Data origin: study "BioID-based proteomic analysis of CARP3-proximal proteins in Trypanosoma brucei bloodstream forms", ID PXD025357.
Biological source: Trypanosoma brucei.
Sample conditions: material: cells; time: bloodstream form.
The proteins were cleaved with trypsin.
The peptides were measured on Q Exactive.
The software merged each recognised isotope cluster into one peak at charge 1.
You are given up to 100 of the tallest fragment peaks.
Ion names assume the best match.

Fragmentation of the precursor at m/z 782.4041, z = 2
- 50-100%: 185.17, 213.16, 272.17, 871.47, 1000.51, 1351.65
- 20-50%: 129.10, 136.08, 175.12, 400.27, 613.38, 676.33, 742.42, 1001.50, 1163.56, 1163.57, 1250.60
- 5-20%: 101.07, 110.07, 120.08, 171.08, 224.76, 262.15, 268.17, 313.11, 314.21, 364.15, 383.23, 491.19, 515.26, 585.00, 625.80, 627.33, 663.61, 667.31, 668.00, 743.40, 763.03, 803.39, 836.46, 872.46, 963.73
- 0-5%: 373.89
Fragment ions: 175.12 is y1 | 272.17 is y2 | 400.27 is y3 | 613.38 is y5 | 742.42 is y6 | 871.47 is y7 | 1000.51 is y8 | 1163.57 is y9 | 1250.60 is y10 | 1351.65 is y11 | 676.33 is y11++ | 213.16 is b2 | 314.21 is b3 | 383.23 is b4-H2O | 185.17 is a2 | 136.08 is imm(Y)
Leading candidate: VLTSYEEENVKPR
How sure: firm, 99%
Molecular formula: C68H110N18O24 | Monoisotopic mass: 1562.7940 Da | Mass error: -0.2 ppm | Bonds covered: 10 of 12 | Protein: Flagellar attachment zone protein 1 conserved domain-containing protein (Tb10.70.7320, Q38CF6) | Organism: Trypanosoma brucei | Order taken from the database: V1-L2, N9-V10